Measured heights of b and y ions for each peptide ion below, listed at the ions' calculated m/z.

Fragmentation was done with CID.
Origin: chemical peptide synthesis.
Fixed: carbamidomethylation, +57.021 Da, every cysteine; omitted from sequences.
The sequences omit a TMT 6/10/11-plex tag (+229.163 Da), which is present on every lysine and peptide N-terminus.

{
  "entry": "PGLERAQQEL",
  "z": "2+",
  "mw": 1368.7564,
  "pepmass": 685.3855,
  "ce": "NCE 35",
  "msms": [[384.244, 5, "b2"], [389.203, 1, "y3"], [391.740, 7, "b5^2+"], [427.258, 3, "b6^2+"], [437.225, 1, "y7^2+"], [491.288, 11, "b7^2+"], [497.328, 11, "b3"], [517.262, 1, "y4"], [555.317, 30, "b8^2+"], [588.299, 3, "y5"], [619.838, 100, "b9^2+"], [626.371, 21, "b4"], [744.400, 14, "y6"], [782.472, 5, "b5"], [853.509, 4, "b6"], [873.442, 8, "y7"], [981.568, 5, "b7"], [986.527, 3, "y8"], [1043.548, 7, "y9"], [1109.626, 3, "b8"]]
}

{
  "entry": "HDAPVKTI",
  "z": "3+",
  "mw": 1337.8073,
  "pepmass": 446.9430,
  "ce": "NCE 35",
  "msms": [[233.150, 10, "y2"], [241.632, 7, "b2^2+"], [277.150, 14, "b3^2+"], [325.677, 13, "b4^2+"], [367.229, 3, "b1"], [375.211, 15, "b5^2+"], [393.768, 75, "y5^2+"], [429.287, 7, "y6^2+"], [482.256, 7, "b2"], [553.293, 100, "b3"], [553.840, 45, "b6^2+"], [590.407, 19, "y3"], [604.364, 5, "b7^2+"], [689.476, 3, "y4"], [786.529, 6, "y5"]]
}

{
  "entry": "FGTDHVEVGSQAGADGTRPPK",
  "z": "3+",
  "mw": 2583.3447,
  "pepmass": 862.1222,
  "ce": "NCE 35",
  "msms": [[376.276, 29, "y1"], [377.239, 6, "b1"], [394.200, 11, "b5^2+"], [414.269, 1, "y5^2+"], [434.260, 3, "b2"], [442.779, 100, "y6^2+"], [443.735, 8, "b6^2+"], [473.328, 8, "y2"], [500.293, 3, "y7^2+"], [508.256, 19, "b7^2+"], [535.308, 7, "b3"], [557.790, 8, "b8^2+"], [564.322, 3, "y9^2+"], [570.381, 33, "y3"], [586.301, 8, "b9^2+"], [599.841, 3, "y10^2+"], [629.817, 5, "b10^2+"], [650.335, 88, "b4"], [663.870, 5, "y11^2+"], [693.846, 6, "b11^2+"], [707.386, 4, "y12^2+"], [726.482, 5, "y4"], [729.365, 10, "b12^2+"], [735.897, 21, "y13^2+"], [757.875, 2, "b13^2+"], [785.431, 32, "y14^2+"], [787.394, 21, "b5"], [793.394, 1, "b14^2+"], [827.530, 3, "y5"], [849.952, 26, "y15^2+"], [850.908, 8, "b15^2+"], [884.552, 30, "y6"], [886.462, 15, "b6"], [899.486, 9, "y16^2+"], [929.942, 2, "b17^2+"], [968.016, 87, "y17^2+"], [999.578, 15, "y7"], [1007.993, 15, "b18^2+"], [1015.505, 16, "b7"], [1025.529, 7, "y18^2+"], [1056.519, 1, "b19^2+"], [1070.616, 5, "y8"], [1076.053, 2, "y19^2+"], [1105.045, 17, "b20^2+"], [1114.573, 16, "b8"], [1127.637, 19, "y9"], [1171.594, 3, "b9"], [1198.674, 10, "y10"], [1326.733, 2, "y11"], [1413.765, 2, "y12"], [1457.722, 2, "b12"], [1470.786, 7, "y13"], [1569.855, 3, "y14"], [1585.781, 2, "b14"], [1698.897, 2, "y15"], [1700.808, 18, "b15"]]
}

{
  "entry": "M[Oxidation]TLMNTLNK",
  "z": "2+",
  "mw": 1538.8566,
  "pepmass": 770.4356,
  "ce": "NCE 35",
  "msms": [[376.276, 57, "y1"], [377.206, 47, "b1"], [478.253, 17, "b2"], [490.319, 77, "y2"], [591.337, 37, "b3"], [603.403, 57, "y3"], [704.450, 77, "y4"], [722.378, 37, "b4"], [818.493, 100, "y5"], [836.421, 23, "b5"], [937.468, 17, "b6"], [949.534, 80, "y6"], [1050.552, 20, "b7"], [1062.618, 53, "y7"], [1163.666, 70, "y8"], [1164.595, 77, "b8"]]
}

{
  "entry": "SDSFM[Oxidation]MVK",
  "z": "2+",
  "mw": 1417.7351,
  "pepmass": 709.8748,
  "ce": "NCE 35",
  "msms": [[317.202, 9, "b1"], [376.276, 54, "y1"], [377.214, 8, "y4^2+"], [432.229, 100, "b2"], [475.344, 20, "y2"], [519.261, 14, "b3"], [606.385, 15, "y3"], [666.330, 18, "b4"], [753.420, 7, "y4"], [813.365, 8, "b5"], [900.488, 9, "y5"], [944.406, 15, "b6"], [987.520, 62, "y6"], [1043.474, 30, "b7"], [1102.547, 7, "y7"]]
}